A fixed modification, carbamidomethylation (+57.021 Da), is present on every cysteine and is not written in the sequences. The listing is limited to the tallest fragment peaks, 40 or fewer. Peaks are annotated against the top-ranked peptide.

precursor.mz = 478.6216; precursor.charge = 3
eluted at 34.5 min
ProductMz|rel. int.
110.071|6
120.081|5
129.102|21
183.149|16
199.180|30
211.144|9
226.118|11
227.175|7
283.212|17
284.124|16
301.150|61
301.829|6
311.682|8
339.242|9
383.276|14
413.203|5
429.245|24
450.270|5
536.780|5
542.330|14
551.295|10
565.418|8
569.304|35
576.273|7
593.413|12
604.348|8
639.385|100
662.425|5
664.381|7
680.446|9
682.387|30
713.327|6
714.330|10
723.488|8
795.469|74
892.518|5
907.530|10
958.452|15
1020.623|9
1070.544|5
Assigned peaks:
301.15 → y3
429.25 → y4
542.33 → y5
639.39 → y6
604.35 → y11^2
227.18 → b2
383.28 → b3
593.41 → b5
680.45 → b6
795.47 → b7
892.52 → b8
284.12 → y3-NH3
311.68 → y6-NH3^2
199.18 → a2
565.42 → a5
183.15 → internal-PI-CO
211.14 → internal-PI
226.12 → internal-PQ
339.24 → internal-PIK
413.20 → internal-PISD
Sequence: IIRPISDPIKPQG
Est. probability: 0.99
Mods: none
Formula: C65H112N18O18
Calculated monoisotopic mass: 1432.8402 Da
Precursor error: +1.9 ppm
Explained intensity: 66%
Backbone bonds with an ion: 8 of 12
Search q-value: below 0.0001
From protein: dihydroxy-acid dehydratase (SMACR_02039, A0A8S8ZSF6)
Position in protein: 420-432
Species: Sordaria macrospora
Observed mass: 1432.843 Da
Specificity: one end was not made by the enzyme
Order taken from the database: P4-I5, P11-G13

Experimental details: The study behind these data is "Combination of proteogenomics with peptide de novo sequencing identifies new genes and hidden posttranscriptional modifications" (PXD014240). Sample: Sordaria macrospora. The sample: strain: R19027 (wild type); genotype: wild type; genome: PRJNA391581; material: mycelium; time: 7 days; medium: BMM liquid medium; method: trypsin digestion, pH 8. Protein cleavage by trypsin.